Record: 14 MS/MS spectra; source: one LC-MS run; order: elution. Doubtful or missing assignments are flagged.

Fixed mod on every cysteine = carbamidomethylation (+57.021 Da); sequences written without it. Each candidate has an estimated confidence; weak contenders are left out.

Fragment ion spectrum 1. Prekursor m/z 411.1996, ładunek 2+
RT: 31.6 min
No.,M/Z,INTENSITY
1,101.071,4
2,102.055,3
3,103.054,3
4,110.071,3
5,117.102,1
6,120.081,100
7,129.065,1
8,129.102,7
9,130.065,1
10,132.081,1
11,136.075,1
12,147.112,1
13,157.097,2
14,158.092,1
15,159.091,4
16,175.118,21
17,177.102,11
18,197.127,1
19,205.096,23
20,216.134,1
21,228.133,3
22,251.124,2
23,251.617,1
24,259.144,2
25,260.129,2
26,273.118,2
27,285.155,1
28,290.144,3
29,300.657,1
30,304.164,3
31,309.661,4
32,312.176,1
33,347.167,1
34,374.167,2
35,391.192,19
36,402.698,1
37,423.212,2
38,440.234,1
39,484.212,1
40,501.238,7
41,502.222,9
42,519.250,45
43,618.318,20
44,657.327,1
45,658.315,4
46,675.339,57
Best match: not identified

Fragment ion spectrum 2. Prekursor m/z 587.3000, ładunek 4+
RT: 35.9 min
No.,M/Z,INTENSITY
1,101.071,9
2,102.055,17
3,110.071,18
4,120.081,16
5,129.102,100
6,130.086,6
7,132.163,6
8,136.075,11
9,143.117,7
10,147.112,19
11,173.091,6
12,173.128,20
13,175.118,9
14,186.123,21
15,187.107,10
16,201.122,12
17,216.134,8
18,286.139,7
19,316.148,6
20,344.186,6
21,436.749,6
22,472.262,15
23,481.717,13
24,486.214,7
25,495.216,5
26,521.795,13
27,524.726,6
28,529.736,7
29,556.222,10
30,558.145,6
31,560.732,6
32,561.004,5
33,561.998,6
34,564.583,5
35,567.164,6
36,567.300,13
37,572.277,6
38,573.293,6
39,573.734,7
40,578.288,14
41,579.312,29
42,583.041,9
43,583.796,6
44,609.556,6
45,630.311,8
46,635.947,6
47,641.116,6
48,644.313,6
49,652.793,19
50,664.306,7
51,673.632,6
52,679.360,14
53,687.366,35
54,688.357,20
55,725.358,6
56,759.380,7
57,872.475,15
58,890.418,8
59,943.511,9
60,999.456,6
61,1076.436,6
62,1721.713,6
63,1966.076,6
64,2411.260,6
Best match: [Formyl]-KESKEEETSIDVAGKPNEVTK
Est. probability: 30%
Other candidates: K[Formyl]ESKEEETSIDVAGKPNEVTK [5%]
The doubt is over which residue is modified.
Peak labels (top candidate): a1 (129.102) | y6 (687.366) | y11(2+) (579.312) | int. GK (186.123) | int. SI-CO (173.128) | b11(2+) (652.793) | y1 (147.112) | imm. E (102.055) | y9(2+) (472.262) | y8 (872.475) | y13(2+) (679.360) | y10(2+) (521.795) | int. SI (201.122) | y9 (943.511) | precursor-NH3(4+) (583.041) | b5 (630.311) | int. SK (216.134) | b9-H2O(2+) (529.736) | b8-H2O(2+) (486.214) | b2 (286.139) | y5-NH3 (573.293) | y6(2+) (344.186) | y1-NH3 (130.086) | y8(2+) (436.749) | int. SID (316.148) | b8(2+) (495.216)

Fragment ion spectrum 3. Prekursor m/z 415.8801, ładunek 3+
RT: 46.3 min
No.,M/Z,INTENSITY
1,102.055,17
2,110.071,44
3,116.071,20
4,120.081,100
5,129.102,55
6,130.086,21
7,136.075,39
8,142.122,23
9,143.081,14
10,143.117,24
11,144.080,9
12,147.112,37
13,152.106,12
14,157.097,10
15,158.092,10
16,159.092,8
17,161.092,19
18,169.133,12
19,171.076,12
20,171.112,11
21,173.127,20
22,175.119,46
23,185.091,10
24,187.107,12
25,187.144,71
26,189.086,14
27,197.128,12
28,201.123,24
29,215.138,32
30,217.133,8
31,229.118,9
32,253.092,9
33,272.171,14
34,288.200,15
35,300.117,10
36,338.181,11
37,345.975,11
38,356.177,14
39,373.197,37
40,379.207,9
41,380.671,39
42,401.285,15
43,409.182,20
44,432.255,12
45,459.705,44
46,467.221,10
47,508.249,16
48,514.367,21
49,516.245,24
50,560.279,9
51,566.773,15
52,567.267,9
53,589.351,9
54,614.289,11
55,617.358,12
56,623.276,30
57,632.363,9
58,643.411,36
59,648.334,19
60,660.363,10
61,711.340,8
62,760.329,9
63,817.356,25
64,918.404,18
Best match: LTLTGHDEFGR
Est. probability: 99%
Modifications: none; Elemental formula: C54H84N16O18; Monoisotopic mass: 1244.6149 Da; From protein: Integrin alpha-5 (ITGA5, P08648); Organism: Homo sapiens; Stretches of unproven order: F9-G10
Peak labels: imm. F (120.081) | a2 (187.144) | y1 (175.119) | y8(2+) (459.705) | imm. H (110.071) | y6(2+) (380.671) | b2 (215.138) | y5 (623.276) | y7 (817.356) | y9(2+) (516.245) | y7(2+) (409.182) | y8 (918.404) | imm. E (102.055) | y4 (508.249) | y10(2+) (566.773) | b2-H2O (197.128) | y1-NH3 (158.092) | y3 (379.207) | y6 (760.329) | int. HD (253.092)

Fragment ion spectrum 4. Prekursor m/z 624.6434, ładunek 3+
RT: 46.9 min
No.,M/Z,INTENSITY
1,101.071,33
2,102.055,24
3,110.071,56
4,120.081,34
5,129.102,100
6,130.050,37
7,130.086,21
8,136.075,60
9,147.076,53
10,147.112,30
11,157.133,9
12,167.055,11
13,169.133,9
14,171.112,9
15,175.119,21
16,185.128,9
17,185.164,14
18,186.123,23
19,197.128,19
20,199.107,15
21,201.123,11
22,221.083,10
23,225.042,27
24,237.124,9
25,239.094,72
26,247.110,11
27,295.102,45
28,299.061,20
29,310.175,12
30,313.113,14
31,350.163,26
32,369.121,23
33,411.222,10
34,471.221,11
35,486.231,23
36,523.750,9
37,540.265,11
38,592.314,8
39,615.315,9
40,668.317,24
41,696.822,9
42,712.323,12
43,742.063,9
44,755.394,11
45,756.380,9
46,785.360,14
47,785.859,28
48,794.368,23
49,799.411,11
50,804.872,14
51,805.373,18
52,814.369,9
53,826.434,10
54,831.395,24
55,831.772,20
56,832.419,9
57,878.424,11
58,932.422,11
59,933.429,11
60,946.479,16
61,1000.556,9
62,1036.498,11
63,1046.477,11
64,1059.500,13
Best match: VGKPPFEANTYQETYK
Est. probability: 99%
Modifications: none; Elemental formula: C86H126N20O27; Monoisotopic mass: 1870.9101 Da; From protein: Aurora kinase A (AURKA, O14965); Organism: Homo sapiens; Stretches of unproven order: V1-K3, P4-E7
Peak labels: a2 (129.102) | imm. Y (136.075) | y2-NH3(2+) (147.076) | imm. F (120.081) | imm. Q (101.071) | y1 (147.112) | y13-NH3(2+) (785.859) | imm. E (102.055) | y5 (668.317) | y6 (831.395) | y13(2+) (794.368) | y1-NH3 (130.086) | y13-H2O(2+) (785.360) | y2 (310.175) | y8 (1046.477) | y7+i (933.429) | y4 (540.265) | y7 (932.422) | y15-NH3(2+) (878.424) | b7 (755.394) | int. PPFE (471.221) | b8 (826.434) | y3 (411.222) | y8(2+) (523.750) | y6-NH3 (814.369)

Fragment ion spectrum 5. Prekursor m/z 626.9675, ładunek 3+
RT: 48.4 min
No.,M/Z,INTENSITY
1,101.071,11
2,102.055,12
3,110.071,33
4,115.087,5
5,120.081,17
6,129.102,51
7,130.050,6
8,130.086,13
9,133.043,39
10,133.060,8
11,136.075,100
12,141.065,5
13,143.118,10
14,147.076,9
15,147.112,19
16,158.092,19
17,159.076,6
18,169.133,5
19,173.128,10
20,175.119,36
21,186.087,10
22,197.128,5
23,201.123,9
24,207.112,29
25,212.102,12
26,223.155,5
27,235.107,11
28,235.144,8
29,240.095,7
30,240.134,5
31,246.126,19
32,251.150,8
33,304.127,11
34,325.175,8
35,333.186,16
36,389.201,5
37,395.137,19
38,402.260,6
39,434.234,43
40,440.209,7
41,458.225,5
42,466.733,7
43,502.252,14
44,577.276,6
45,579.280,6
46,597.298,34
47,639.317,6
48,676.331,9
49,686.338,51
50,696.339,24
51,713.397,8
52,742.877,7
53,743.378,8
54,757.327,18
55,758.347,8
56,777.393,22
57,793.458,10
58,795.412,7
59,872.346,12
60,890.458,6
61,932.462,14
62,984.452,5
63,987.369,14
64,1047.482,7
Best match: YACLPNLDHVGHPTER
Est. probability: 99%
Modifications: only the fixed ones; Elemental formula: C81H123N25O25S; Monoisotopic mass: 1877.8843 Da; From protein: NADH-cytochrome b5 reductase 3 (CYB5R3, P00387); Organism: Homo sapiens; Stretches of unproven order: Y1-A2, P5-L7, P13-E15
Peak labels: imm. Y (136.075) | y12(2+) (686.338) | imm. C(cam) (133.043) | y1 (175.119) | imm. H (110.071) | a2 (207.112) | y6 (696.339) | y7-H2O (777.393) | b3 (395.137) | y1-NH3 (158.092) | y4 (502.252) | y8 (932.462) | imm. E (102.055) | int. PN (212.102) | b2 (235.107) | y13(2+)+i (743.378) | y7 (795.412) | int. PNLD (440.209) | y13(2+) (742.877) | y9 (1047.482) | y8(2+) (466.733) | y5 (639.317) | y8-NH3(2+) (458.225) | y7-H2O(2+) (389.201)

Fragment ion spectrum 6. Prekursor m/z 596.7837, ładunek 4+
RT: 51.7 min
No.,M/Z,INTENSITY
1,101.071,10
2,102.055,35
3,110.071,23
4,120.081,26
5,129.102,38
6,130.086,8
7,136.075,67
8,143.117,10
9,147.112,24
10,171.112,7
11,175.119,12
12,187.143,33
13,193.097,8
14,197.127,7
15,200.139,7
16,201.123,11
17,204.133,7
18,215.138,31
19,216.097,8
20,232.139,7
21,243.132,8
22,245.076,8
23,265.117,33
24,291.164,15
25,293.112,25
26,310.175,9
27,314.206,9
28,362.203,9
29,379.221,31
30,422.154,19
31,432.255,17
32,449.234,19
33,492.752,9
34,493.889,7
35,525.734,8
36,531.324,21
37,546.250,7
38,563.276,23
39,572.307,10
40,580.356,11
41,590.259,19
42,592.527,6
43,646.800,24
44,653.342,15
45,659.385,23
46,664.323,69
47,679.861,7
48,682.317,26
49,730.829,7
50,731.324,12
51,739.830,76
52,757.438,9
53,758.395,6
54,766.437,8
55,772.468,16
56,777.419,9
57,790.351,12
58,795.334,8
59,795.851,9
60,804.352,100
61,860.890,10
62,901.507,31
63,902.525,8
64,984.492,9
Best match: [Formyl]-RHAEQERDELADEITNSASGK
Est. probability: 40%
Peak labels: b13(2+) (804.352) | b12(2+) (739.830) | y7 (664.323) | y1-H2O (129.102) | imm. E (102.055) | int. IT-CO (187.143) | int. IT (215.138) | b11(2+) (682.317) | b10(2+) (646.800) | y1 (147.112) | y6 (563.276) | imm. H (110.071) | b9(2+) (590.259) | y5 (449.234) | y3 (291.164) | b12-NH3(2+) (731.324) | imm. Q (101.071) | b14(2+) (860.890) | y4 (362.203) | int. EL (243.132) | int. TN (216.097) | b8(2+) (525.734) | int. DE (245.076) | y1-NH3 (130.086) | b12-H2O(2+) (730.829) | y2 (204.133) | y6-NH3 (546.250) | int. IT-H2O (197.127) | precursor-NH3(4+) (592.527)

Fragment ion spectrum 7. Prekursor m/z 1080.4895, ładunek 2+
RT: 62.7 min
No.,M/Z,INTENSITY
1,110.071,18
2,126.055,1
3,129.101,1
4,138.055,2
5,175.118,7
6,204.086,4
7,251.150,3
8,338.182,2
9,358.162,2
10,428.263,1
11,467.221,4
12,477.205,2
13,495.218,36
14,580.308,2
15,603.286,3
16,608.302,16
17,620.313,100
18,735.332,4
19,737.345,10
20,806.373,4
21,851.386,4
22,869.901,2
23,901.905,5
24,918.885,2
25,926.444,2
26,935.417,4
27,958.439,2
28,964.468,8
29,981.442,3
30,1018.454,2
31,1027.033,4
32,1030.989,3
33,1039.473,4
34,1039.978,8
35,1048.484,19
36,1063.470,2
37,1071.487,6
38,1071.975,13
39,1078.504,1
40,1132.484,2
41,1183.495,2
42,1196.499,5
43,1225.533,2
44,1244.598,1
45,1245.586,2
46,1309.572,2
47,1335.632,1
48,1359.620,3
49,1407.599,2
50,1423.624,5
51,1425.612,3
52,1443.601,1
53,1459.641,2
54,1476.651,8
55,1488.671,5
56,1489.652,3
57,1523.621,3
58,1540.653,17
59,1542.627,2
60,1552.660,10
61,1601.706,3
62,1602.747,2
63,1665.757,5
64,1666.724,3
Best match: [Formyl]-SELHIENLNM[Oxidation]EADPGQYR
Est. probability: 80%
Peak labels: y5 (620.313) | b4 (495.218) | precursor-CH4SO(2+) (1048.484) | imm. H (110.071) | b13 (1540.653) | b5 (608.302) | precursor-NH3(2+) (1071.975) | b6 (737.345) | y13 (1552.660) | b8 (964.468) | b13-CH4SO (1476.651) | y1 (175.118) | precursor-H2O(2+) (1071.487) | y12 (1423.624) | y15(2+) (901.905) | y13-CH4SO (1488.671) | y10 (1196.499) | y14 (1665.757) | b7 (851.386) | a4 (467.221) | y6 (735.332) | y7 (806.373) | y8 (935.417) | b12 (1425.612) | b13-NH3 (1523.621) | y12-CH4SO (1359.620) | int. LH (251.150) | y5-NH3 (603.286) | y16(2+) (958.439) | y11 (1309.572) | b3 (358.162) | y2 (338.182) | y15-CH4SO(2+) (869.901) | y11-CH4SO (1245.586) | b4-H2O (477.205) | b12-H2O (1407.599) | a5 (580.308) | y16-CH4SO(2+) (926.444) | b10 (1225.533) | y9-CH4SO (1018.454) | b9 (1078.504)

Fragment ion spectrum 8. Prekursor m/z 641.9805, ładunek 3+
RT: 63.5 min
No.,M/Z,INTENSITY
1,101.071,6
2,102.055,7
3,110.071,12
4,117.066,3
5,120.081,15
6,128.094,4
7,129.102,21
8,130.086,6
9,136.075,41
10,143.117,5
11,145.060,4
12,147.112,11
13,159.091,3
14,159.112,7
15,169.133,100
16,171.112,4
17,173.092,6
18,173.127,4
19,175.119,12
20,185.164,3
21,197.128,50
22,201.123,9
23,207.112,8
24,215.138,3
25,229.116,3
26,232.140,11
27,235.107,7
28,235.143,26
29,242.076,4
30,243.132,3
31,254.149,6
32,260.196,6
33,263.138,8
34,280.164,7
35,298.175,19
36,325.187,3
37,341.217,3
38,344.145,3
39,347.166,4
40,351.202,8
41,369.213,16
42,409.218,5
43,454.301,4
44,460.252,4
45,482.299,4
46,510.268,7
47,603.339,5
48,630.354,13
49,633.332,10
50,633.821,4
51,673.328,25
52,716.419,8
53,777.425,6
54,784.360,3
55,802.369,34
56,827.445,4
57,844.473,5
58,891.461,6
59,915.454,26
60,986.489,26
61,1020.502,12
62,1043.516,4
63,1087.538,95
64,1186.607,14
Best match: GSDLKDM[Oxidation]TSEQLDDILK
Est. probability: 90%
Modifications: oxidation on M7; Elemental formula: C79H134N20O33S; Monoisotopic mass: 1922.9143 Da; From protein: Sodium/potassium-transporting ATPase subunit alpha-1 (ATP1A1, P05023); Organism: Homo sapiens; Stretches of unproven order: G1-S2, D3-E10, D13-I15
Peak labels: y1-H2O (129.102) | y1 (147.112) | y6 (716.419) | imm. E (102.055) | imm. Q (101.071) | y2 (260.196) | y1-NH3 (130.086) | y5 (603.339) | y7 (844.473) | y7-NH3 (827.445) | b2 (145.060) | y9-NH3 (1043.516) | b3-H2O (242.076) | a2 (117.066)

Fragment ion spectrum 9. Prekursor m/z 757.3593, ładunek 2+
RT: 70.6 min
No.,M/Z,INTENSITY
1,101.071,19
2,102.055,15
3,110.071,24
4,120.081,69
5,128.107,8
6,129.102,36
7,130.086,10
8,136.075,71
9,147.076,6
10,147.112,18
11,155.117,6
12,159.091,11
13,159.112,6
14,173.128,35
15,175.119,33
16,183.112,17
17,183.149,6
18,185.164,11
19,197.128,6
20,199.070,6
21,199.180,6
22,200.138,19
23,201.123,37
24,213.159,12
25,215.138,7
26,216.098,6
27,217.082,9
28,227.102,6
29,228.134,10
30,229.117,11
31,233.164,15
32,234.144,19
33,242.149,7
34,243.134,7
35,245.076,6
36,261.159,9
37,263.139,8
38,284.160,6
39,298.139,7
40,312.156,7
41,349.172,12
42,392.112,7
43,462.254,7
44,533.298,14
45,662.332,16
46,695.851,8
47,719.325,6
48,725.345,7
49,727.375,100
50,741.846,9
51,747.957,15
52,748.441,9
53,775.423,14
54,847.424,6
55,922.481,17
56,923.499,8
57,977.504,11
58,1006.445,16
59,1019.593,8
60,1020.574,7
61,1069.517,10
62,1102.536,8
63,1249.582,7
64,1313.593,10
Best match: VTDEM[Oxidation]FLEALN[Deamidated]SK
Est. probability: 99%
Modifications: oxidation on M5 and deamidation on N11; Elemental formula: C65H104N14O25S; Monoisotopic mass: 1512.7018 Da; From protein: Unconventional myosin-Id (MYO1D, O94832); Organism: Homo sapiens; Stretches of unproven order: V1-T2, D3-E4
Peak labels: imm. F (120.081) | b2 (201.123) | y1-H2O (129.102) | a2 (173.128) | y2 (234.144) | y1 (147.112) | y8 (922.481) | b2-H2O (183.112) | y6 (662.332) | imm. E (102.055) | y5 (533.298) | y7 (775.423) | y3 (349.172) | y11 (1313.593) | y9 (1069.517) | y1-NH3 (130.086) | y11-CH4SO (1249.582) | int. DEM[Oxidation] (392.112) | y4 (462.254) | b3-H2O (298.139)

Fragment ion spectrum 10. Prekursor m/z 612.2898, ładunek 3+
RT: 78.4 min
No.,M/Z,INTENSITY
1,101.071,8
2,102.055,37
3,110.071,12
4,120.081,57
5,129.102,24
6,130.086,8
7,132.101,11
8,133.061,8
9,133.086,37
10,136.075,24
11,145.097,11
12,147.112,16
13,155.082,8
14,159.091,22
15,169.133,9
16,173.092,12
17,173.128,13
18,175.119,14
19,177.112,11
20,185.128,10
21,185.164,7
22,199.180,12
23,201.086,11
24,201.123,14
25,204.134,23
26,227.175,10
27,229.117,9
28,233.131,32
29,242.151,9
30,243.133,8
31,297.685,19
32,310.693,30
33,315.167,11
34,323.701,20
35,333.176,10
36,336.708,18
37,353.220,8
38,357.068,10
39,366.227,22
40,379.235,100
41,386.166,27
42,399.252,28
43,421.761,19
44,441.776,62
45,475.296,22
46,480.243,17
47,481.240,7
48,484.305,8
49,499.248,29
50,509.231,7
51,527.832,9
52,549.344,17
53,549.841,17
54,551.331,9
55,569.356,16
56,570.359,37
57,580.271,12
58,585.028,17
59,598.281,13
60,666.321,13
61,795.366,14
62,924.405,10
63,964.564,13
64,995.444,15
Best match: TAGPEAALEAEEWFEGK
Est. probability: 99%
Modifications: none; Elemental formula: C82H119N19O29; Monoisotopic mass: 1833.8421 Da; From protein: Coronin-1C (CORO1C, Q9ULV4); Organism: Homo sapiens; Stretches of unproven order: T1-A2, G3-A7, L8-E9
Peak labels: imm. F (120.081) | imm. E (102.055) | y1-H2O (129.102) | y2 (204.134) | imm. W (159.091) | y4 (480.243) | y1 (147.112) | y8 (995.444) | y6 (795.366) | y5 (666.321) | b7 (598.281) | b7-H2O (580.271) | b2 (173.092) | y3-H2O (315.167) | a2 (145.097) | y3 (333.176) | y7 (924.405) | b2-H2O (155.082) | y1-NH3 (130.086) | b6-H2O (509.231)

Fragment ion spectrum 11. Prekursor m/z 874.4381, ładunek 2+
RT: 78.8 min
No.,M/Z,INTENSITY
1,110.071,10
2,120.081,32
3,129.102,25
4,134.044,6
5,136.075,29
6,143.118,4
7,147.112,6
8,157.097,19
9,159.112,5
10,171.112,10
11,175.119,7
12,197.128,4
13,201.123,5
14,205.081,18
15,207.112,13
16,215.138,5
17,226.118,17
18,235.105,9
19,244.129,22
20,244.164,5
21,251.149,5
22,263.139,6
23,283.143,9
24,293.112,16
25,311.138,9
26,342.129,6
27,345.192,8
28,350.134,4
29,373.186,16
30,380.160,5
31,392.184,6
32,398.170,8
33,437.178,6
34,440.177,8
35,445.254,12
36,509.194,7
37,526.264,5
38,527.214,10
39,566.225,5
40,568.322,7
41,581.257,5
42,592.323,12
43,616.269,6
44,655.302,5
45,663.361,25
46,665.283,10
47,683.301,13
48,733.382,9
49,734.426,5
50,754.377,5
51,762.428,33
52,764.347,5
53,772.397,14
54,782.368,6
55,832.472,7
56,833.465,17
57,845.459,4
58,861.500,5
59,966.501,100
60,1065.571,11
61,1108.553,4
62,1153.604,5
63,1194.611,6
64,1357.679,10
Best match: GVSFYEVPPHLFAVAD
Est. probability: 99%
Modifications: none; Elemental formula: C84H118N18O23; Monoisotopic mass: 1746.8617 Da; From protein: Unconventional myosin-Ic (MYO1C, O00159); Organism: Homo sapiens; Stretches of unproven order: G1-V2, H10-V14
Peak labels: y9 (966.501) | imm. F (120.081) | imm. Y (136.075) | a2 (129.102) | int. PPHLFA (663.361) | b3 (244.129) | b2 (157.097) | y2 (205.081) | b3-H2O (226.118) | int. YE (293.112) | b4-H2O (373.186) | y7 (772.397) | b6 (683.301) | int. SF-CO (207.112) | int. PPHLF (592.323) | int. PPHL (445.254) | y10 (1065.571) | y12 (1357.679) | int. AV (171.112) | imm. H (110.071) | int. SFYE (527.214) | int. FY-CO (283.143) | int. SF (235.105) | int. FY (311.138) | int. FYE (440.177) | int. SFY (398.170) | int. YEV (392.184) | y11 (1194.611) | y1 (134.044) | b7 (782.368) | a7 (754.377) | a6 (655.302) | int. SFY-H2O (380.160) | int. HL (251.149) | int. VP (197.128) | int. AV-CO (143.118)

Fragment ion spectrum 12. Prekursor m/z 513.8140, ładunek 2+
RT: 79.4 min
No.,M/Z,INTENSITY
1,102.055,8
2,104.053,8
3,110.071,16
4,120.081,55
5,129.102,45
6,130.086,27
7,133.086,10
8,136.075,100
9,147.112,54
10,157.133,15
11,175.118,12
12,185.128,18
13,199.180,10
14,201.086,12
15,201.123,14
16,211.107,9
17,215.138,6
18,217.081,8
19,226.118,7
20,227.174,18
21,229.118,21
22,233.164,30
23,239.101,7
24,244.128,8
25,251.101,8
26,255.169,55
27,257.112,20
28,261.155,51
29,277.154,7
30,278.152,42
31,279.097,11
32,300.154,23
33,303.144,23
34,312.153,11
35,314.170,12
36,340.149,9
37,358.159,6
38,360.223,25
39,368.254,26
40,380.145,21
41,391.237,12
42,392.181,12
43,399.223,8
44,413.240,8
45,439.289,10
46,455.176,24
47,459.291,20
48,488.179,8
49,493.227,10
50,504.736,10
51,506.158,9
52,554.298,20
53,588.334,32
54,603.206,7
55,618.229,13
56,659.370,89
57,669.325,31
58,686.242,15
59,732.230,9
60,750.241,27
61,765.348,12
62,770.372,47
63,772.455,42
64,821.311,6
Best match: [Formyl]-IIIAEVVNK
Est. probability: 85%
Modifications: formylation on the N-terminus; Elemental formula: C47H83N11O14; Monoisotopic mass: 1025.6121 Da; From protein: Unconventional myosin-Ib (MYO1B, O43795); Organism: Homo sapiens; Stretches of unproven order: I1-I2
Peak labels: y6 (659.370) | b2 (255.169) | y1 (147.112) | y2 (261.155) | y1-H2O (129.102) | y7 (772.455) | y5 (588.334) | y1-NH3 (130.086) | b3 (368.254) | y3 (360.223) | int. AEV (300.154) | y4 (459.291) | a2 (227.174) | int. IAE (314.170) | b4 (439.289) | y2-NH3 (244.128) | int. IAEV (413.240) | int. AEVV (399.223) | imm. E (102.055)

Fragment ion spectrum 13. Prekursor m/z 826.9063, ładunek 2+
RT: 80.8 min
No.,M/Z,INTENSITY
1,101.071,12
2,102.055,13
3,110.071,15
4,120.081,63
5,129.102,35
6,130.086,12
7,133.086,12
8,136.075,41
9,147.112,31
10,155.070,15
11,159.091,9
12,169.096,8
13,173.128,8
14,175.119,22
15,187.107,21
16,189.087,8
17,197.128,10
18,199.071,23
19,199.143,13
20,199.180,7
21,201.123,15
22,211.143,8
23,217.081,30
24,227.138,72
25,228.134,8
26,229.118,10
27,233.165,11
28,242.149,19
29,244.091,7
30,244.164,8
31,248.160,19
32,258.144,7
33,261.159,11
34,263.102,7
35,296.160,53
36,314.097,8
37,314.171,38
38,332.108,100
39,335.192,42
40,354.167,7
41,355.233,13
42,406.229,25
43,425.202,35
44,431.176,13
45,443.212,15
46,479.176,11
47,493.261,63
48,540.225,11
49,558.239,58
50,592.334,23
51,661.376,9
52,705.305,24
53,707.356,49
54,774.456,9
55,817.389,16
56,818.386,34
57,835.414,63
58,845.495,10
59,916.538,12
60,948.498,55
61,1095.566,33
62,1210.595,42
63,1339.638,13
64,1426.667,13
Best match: [Formyl]-VVSEDFLQDVSASTK
Est. probability: 90%
Modifications: formylation on the N-terminus; Elemental formula: C71H113N17O28; Monoisotopic mass: 1651.7941 Da; From protein: Poly [ADP-ribose] polymerase 1 (PARP1, P09874); Organism: Homo sapiens; Stretches of unproven order: V1-V2
Peak labels: int. SED (332.108) | b2 (227.138) | y8 (835.414) | y5 (493.261) | imm. F (120.081) | b5 (558.239) | y9 (948.498) | b3-H2O (296.160) | y7 (707.356) | y3 (335.192) | y11 (1210.595) | b3 (314.171) | y1-H2O (129.102) | b4-H2O (425.202) | b7 (818.386) | y10 (1095.566) | y1 (147.112) | int. SE (217.081) | y4 (406.229) | b6 (705.305) | int. SE-H2O (199.071) | y6 (592.334) | int. VS (187.107) | y2 (248.160) | int. LQ (242.149) | b4 (443.212) | imm. E (102.055) | a2 (199.143) | y13 (1426.667) | y12 (1339.638) | int. VSED (431.176) | y1-NH3 (130.086) | imm. Q (101.071) | b5-H2O (540.225) | int. FL (261.159) | int. FL-CO (233.165) | int. SEDF (479.176) | int. VS-H2O (169.096) | int. ST (189.087) | int. SED-H2O (314.097) | int. DF (263.102) | int. QD (244.091) | int. VSA (258.144)

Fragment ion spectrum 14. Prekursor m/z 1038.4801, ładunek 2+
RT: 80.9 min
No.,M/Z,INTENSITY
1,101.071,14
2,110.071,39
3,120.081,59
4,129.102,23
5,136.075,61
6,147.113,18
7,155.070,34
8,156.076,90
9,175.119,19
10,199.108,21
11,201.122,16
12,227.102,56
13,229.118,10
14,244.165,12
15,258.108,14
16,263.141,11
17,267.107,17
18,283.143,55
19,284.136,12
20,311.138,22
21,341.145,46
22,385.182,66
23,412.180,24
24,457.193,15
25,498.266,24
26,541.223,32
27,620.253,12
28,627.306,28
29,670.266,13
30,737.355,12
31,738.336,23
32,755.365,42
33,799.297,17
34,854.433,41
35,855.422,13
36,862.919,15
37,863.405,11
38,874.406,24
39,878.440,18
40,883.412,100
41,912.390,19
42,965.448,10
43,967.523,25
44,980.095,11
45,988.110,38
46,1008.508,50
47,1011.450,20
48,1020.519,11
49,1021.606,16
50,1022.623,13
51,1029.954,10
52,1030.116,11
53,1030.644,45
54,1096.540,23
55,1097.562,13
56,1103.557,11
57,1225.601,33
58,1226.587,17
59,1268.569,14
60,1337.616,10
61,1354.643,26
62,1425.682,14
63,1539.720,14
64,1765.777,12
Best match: FYPENAEEELVQEITQH
Est. probability: 99%
Modifications: none; Elemental formula: C92H134N22O33; Monoisotopic mass: 2074.9484 Da; From protein: Merlin (NF2, P35240); Organism: Homo sapiens; Stretches of unproven order: F1-Y2, P3-E4
Peak labels: y15(2+) (883.412) | y1 (156.076) | y3 (385.182) | imm. Y (136.075) | imm. F (120.081) | int. PE (227.102) | a2 (283.143) | int. PEN (341.145) | y6 (755.365) | y7 (854.433) | imm. H (110.071) | y10 (1225.601) | int. PENAE (541.223) | y5 (627.306) | y11 (1354.643) | y8 (967.523) | y15-H2O(2+) (874.406) | int. PENA (412.180) | y4 (498.266) | y6-NH3 (738.336) | b2 (311.138) | int. PE-CO (199.108) | y2-NH3 (267.107) | y13 (1539.720) | imm. Q (101.071) | y12 (1425.682) | int. QE (258.108) | int. PENAEE (670.266) | y6-H2O (737.355) | y2 (284.136) | y11-NH3 (1337.616)

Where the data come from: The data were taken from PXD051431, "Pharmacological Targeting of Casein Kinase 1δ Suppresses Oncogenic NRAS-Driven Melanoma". Species sampled: Homo sapiens. The study asks how oncogenic NRAS Q61 mutants are stabilised in melanoma and identifies CK1δ and the deubiquitinase USP46 as regulators. Tandem affinity purification coupled to mass spectrometry was used to find interactors of FLAG-S-tagged NRAS Q61R and USP46, compared with an empty vector control, in melanoma cells. For digestion, trypsin was used. The spectra come from Q Exactive, and fragmentation was by HCD.